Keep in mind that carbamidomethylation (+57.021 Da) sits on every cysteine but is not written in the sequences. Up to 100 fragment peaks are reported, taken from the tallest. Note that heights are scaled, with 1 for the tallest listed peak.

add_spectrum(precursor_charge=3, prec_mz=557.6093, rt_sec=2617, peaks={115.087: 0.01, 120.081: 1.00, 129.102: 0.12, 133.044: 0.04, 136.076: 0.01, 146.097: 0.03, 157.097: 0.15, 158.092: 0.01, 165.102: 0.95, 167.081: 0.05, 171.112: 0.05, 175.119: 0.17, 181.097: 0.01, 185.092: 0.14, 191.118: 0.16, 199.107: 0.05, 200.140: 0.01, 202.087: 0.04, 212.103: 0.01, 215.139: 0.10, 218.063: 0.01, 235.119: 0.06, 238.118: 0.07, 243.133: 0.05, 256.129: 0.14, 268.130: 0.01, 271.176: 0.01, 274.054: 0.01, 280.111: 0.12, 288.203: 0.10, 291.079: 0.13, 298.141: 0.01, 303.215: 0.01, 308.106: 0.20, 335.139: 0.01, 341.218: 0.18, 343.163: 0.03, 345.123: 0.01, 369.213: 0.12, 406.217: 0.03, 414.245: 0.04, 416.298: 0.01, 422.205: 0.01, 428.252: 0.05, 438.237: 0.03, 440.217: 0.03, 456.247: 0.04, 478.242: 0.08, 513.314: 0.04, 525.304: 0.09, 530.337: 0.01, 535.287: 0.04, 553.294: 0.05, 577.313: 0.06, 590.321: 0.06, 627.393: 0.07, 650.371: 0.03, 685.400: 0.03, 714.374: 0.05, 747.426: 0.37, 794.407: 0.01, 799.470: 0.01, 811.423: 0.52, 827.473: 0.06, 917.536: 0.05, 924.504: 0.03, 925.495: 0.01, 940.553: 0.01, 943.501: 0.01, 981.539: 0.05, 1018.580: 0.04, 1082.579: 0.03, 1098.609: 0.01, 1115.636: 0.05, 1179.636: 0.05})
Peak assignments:
175.119  y1 +R
478.242  y4 +GM(ox)V
577.313  y5 +V
714.374  y6 +H
811.423  y7 +P
406.217  y7++
924.504  y8 +L
981.539  y9 +G
1082.579  y10 +T
1179.636  y11 +P
590.321  y11++
308.106  b2 +FC
158.092  y1-NH3
414.245  y4-CH4SO
513.314  y5-CH4SO
650.371  y6-CH4SO
747.426  y7-CH4SO
794.407  y7-NH3
917.536  y9-CH4SO
1018.580  y10-CH4SO
1115.636  y11-CH4SO
280.111  a2
238.118  internal PTG-H2O
256.129  internal PTG
343.163  internal SPTG
345.123  internal CPS
369.213  internal PTGL
440.217  internal PSPTG
120.081  imm(F)
133.044  imm(C(cam))
Best match: FCPSPTGLPHVGM(ox)VR
Assignment confidence: very strong, 99%
Mods: oxidation on M13 | Elemental formula: C73H115N21O20S2 | Precursor error: -0.5 ppm | Explained intensity: 54% | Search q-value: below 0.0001 | Source protein: Glutamate--tRNA ligase (gltX, A0A4Y4B246) | Order not shown by the fragments: F1-C2, P3-S4, G12-V14

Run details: Species of origin: Microbacterium sp. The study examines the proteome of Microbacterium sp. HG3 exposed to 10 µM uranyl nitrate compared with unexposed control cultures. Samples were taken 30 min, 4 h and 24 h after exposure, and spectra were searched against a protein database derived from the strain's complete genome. Recorded for this sample: strain: HG3. The proteins underwent trypsin digestion. Acquisition was done on Q Exactive HF.